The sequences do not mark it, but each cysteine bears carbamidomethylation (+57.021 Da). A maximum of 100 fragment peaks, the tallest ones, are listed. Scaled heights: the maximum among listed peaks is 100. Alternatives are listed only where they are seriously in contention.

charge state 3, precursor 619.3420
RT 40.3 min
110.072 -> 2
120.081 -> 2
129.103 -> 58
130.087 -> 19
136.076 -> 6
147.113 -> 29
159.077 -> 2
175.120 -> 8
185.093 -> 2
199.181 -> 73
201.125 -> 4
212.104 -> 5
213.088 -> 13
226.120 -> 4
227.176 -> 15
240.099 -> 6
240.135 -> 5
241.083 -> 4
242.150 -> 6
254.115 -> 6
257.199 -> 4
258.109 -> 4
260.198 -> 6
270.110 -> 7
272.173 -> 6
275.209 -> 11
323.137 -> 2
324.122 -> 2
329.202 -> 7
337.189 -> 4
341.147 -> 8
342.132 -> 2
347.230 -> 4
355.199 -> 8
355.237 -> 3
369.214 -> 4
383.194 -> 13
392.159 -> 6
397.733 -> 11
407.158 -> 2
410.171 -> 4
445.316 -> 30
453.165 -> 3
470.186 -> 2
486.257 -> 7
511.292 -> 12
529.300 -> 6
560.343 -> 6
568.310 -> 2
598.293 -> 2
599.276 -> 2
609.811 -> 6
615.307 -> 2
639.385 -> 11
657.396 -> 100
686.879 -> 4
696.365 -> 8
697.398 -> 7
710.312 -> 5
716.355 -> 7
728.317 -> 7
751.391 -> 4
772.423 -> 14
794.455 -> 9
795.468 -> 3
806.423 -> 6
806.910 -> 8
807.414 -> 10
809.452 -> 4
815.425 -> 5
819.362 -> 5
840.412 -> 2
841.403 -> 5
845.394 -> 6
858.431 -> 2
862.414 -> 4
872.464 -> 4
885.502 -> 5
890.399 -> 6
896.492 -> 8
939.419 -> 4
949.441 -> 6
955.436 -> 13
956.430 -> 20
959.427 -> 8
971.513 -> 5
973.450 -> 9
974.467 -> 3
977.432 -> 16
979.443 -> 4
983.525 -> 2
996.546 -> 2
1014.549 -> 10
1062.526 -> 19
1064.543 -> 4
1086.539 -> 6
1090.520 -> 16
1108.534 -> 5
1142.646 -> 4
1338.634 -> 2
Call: IIQETEKELDPDGLKK (0.99)
Mods: none
Calculated monoisotopic mass: 1854.9939 Da
Precursor error: +5.6 ppm
Explained intensity: 59%
Protein's organism: Homo sapiens
Order not fixed by the main ion series: T5-E6, G13-L14
Identified fragments: y1-H2O (129.103), y1-NH3 (130.087), y1 (147.113), int(DP-CO) (185.093), a2 (199.181), int(DP) (213.088), b2 (227.176), int(QE-H2O) (240.099), int(IQ) (242.150), y2-H2O (257.199), int(QE) (258.109), int(PDG) (270.110), y2 (275.209), y6(2+) (329.202), b3 (355.237), int(PDGL) (383.194), y4 (445.316), b8(2+) (486.257), int(PDGLK) (511.292), y5 (560.343), y6-H2O (639.385), y6 (657.396), y12(2+) (686.879), b6-H2O (696.365), y13(2+) (751.391), y7 (772.423), y14-H2O(2+) (806.423), y14-NH3(2+) (806.910), y14-NH3(2+)+i (807.414), y14(2+) (815.425), y8 (885.502), b8 (971.513), y9-H2O (996.546), y9 (1014.549), y10 (1142.646)

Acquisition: Sample species: Homo sapiens. The peptide ions were fragmented by HCD.